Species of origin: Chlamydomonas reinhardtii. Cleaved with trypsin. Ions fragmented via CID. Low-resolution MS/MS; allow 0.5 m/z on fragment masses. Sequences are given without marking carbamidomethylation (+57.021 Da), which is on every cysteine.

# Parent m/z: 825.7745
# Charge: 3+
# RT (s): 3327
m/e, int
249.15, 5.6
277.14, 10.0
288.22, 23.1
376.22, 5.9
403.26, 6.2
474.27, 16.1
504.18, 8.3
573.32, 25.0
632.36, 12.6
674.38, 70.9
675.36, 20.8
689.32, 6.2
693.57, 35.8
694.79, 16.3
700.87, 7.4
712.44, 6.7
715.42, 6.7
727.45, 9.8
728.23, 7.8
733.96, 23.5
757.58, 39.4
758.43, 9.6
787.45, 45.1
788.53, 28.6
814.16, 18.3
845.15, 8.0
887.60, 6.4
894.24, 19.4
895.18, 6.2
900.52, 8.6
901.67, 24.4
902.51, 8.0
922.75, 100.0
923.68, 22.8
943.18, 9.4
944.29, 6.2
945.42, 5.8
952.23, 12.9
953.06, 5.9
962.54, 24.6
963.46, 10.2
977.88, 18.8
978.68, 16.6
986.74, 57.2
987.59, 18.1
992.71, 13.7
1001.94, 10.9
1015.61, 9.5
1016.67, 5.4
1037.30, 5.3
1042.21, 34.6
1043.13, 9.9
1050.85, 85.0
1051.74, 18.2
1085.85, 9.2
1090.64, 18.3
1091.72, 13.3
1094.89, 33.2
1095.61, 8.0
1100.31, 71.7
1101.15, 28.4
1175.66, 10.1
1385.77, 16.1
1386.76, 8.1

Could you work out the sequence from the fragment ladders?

Taking the precursor at m/z 825.7745 with its charge of 3+, we get a neutral mass of 2474.302 Da.

Reading the y ions from the C-terminus, with water plus a proton (19.018) as the start:
y2 288.22: +269.20 = a gap, perhaps L/I + R
y3 403.26: +115.04 = D
y4 474.27: +71.01 = A
y5 573.32: +99.05 = V
y6 674.38: +101.06 = T
y7 787.45: +113.07 = L/I
y8 900.52: +113.07 = L/I
y9 1015.61: +115.09 = D
y10 1175.66: +160.05 = C(+57.02)
y12 1385.77: +210.11 = a gap, perhaps L/I + P
Intact peptide (MH+) less the final y ion: 1089.54 = a gap that this step does not resolve

b-ion series, N-terminus onward, starting at 1.007 (a proton):
b2 277.14: +276.13 = a gap, perhaps E + F, or E + M(+15.99), or L/I + Y
b3 376.22: +99.08 = V
b4 504.18: +127.96 = K/Q
b5 632.36: +128.18 = K/Q
b6 689.32: +56.96 = G
b8 962.54: +273.22 = a gap, perhaps C(+57.02) + L/I, or S + W
b9 1090.64: +128.10 = K/Q

So far the sequence reads <gap 276.13>V(K/Q)(K/Q)G<gap 273.22>(K/Q)<gap 210.11>CDLLTVAD<gap 269.20>, with masses in place of the unread parts. Any L could be I.

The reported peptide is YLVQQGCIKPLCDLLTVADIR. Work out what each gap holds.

276.13 Da is YL, whose residues add up to 276.147.
273.22 Da is C(+57.02)I, whose residues add up to 273.115.
210.11 Da is PL, whose residues add up to 210.137.
269.20 Da is IR, whose residues add up to 269.185.
Peptide mass: 2474.303 Da (calculated).

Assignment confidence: confident
Assigned peaks: 249.15 [a2]; 277.14 [b2]; 288.22 [y2]; 376.22 [b3]; 403.26 [y3]; 474.27 [y4]; 504.18 [b4]; 573.32 [y5]; 632.36 [b5]; 674.38 [y6]; 675.36 [y6 isotope]; 689.32 [b6]; 693.57 [y12++]; 700.87 [y18+++]; 733.96 [y19+++]; 757.58 [y13++]; 787.45 [y7]; 814.16 [y14++]; 845.15 [b14++]; 894.24 [y15++]; 900.52 [y8]; 901.67 [b15++]; 922.75 [y16++]; 943.18 [b16-H2O++]; 952.23 [b16++]; 962.54 [b8]; 963.46 [b8 isotope]; 986.74 [y17++]; 992.71 [b17-H2O++]; 1001.94 [b17++]; 1015.61 [y9]; 1016.67 [y9 isotope]; 1037.30 [b18++]; 1050.85 [y18++]; 1090.64 [b9]; 1091.72 [b9 isotope]; 1094.89 [b19++]; 1100.31 [y19++]; 1175.66 [y10]; 1385.77 [y12]; 1386.76 [y12 isotope]